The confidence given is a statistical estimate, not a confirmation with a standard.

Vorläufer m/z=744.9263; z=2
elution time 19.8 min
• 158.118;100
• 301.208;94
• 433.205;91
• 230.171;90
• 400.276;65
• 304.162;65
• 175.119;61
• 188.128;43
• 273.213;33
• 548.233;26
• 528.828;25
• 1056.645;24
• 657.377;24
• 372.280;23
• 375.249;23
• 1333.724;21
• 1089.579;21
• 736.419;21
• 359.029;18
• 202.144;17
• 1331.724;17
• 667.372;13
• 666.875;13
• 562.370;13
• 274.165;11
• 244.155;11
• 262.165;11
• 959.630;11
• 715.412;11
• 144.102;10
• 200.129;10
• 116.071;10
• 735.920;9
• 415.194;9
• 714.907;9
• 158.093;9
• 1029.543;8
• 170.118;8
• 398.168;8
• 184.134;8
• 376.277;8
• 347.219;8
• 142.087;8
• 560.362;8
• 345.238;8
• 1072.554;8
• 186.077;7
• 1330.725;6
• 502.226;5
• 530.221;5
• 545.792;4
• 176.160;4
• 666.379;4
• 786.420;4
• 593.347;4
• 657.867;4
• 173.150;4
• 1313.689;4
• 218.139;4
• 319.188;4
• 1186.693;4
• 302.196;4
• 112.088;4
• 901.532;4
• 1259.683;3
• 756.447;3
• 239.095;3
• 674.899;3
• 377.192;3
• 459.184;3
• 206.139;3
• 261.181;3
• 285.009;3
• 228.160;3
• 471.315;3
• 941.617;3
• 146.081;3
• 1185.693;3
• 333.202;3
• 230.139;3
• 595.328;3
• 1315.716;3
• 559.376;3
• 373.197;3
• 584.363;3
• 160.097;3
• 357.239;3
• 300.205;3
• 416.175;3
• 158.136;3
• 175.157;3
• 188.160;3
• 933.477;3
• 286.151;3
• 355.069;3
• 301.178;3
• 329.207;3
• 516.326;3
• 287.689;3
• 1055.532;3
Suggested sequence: (+229.16)-AVPSK(+229.16)N(+0.98)EER [high, 99%]
PTMs: a TMT 6/10/11-plex tag on the N-terminus, a TMT 6/10/11-plex tag on K5 and deamidation on N6 | Error: +2.1 ppm | Backbone bonds with an ion: 7 of 8 | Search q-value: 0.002 | Order not shown by the fragments: P3-S4
What each peak is: 112.088 (imm(R-NH3)); 158.093 (y1-NH3); 175.119 (y1); 230.171 (cleaved tag); 273.213 (a1); 286.151 (y2-H2O); 301.208 (b1); 304.162 (y2); 372.280 (a2); 400.276 (b2); 415.194 (y3-H2O); 416.175 (y3-NH3); 433.205 (y3); 471.315 (b5²⁺); 528.828 (b6²⁺); 530.221 (y4-H2O); 548.233 (y4); 584.363 (b4); 593.347 (b7²⁺); 657.377 (internal PSK(+229.16)N(+0.98)); 657.867 (b8²⁺); 735.920 (p-H2O²⁺); 736.419 (p-NH3²⁺); 786.420 (internal PSK(+229.16)N(+0.98)E); 941.617 (b5); 1056.645 (b6); 1072.554 (y7-NH3); 1089.579 (y7); 1185.693 (b7); 1186.693 (b7+i)

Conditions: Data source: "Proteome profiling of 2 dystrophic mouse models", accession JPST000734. The origin of the sample is Mus musculus. Recorded for this sample: strain: C57BL/6 background; material: tibialis anterior muscle; health: mixed: healthy and Duchenne muscular dystrophy models; time: 16 weeks of age; multiplexed genotypes: wild type, mdx, mdx52 (3 mice each); fraction: IEF fraction 60. Digestion enzyme: trypsin. Instrument and fragmentation method: Q Exactive, HCD.